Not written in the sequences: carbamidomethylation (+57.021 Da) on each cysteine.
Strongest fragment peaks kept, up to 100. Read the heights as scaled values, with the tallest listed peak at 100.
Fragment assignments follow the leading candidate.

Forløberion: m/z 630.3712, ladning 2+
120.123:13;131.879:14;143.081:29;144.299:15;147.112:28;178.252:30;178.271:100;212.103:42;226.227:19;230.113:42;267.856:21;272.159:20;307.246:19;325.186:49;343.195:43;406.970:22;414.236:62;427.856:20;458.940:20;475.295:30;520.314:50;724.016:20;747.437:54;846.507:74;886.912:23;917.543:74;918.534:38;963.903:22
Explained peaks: 147.11 y1, 520.31 y4, 747.44 y6, 846.51 y7, 917.54 y8, 143.08 b1, 230.11 b2, 343.20 b3, 414.24 b4, 212.10 b2-H2O, 325.19 b3-H2O, 272.16 internal SLA
Proposed peptides:
1. [Carbamyl]-VSLAVLNPYIK (90%)
Elemental formula: C59H98N14O16
Calculated monoisotopic mass: 1258.7285 Da
Error: -0.5 ppm
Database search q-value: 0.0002
Neutral mass: 1258.728 Da

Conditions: Species sampled: Mus musculus. Experimental condition: material: liver; time: adult; extract: 80S ribosome (monosome) proteins. The digesting enzyme was trypsin. Spectra were recorded on Orbitrap Fusion Lumos using HCD fragmentation.